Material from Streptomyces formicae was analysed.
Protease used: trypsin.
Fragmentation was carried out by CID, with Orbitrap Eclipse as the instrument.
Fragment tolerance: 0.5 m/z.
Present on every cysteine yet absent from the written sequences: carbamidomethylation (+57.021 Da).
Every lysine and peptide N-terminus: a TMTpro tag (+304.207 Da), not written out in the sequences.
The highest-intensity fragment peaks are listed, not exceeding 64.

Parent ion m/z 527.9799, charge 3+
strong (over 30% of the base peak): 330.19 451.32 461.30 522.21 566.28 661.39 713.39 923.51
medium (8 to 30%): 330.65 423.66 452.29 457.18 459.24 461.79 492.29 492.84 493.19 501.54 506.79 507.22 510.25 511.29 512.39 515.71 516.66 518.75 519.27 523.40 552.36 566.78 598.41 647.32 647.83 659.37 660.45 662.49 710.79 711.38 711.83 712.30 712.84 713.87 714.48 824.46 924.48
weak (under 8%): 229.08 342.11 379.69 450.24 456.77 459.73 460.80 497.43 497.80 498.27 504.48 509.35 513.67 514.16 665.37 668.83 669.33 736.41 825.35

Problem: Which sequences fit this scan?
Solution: AVADYVHAK
Probability correct: 0.99

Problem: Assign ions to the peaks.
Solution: 451.32 is y1, 659.37 is y3, 330.19 is y3++, 379.69 is y4++, 461.30 is y5++, 519.27 is y6++, 661.39 is b4, 824.46 is b5, 923.51 is b6, 566.28 is b8++, 452.29 is y1 M+1, 660.45 is y3 M+1, 662.49 is b4 M+1, 825.35 is b5 M+1, 924.48 is b6 M+1

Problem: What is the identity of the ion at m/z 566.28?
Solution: The peak at m/z 566.28 is the ion b8++, which here means the first 8 residues (AVADYVHA), charge 2+.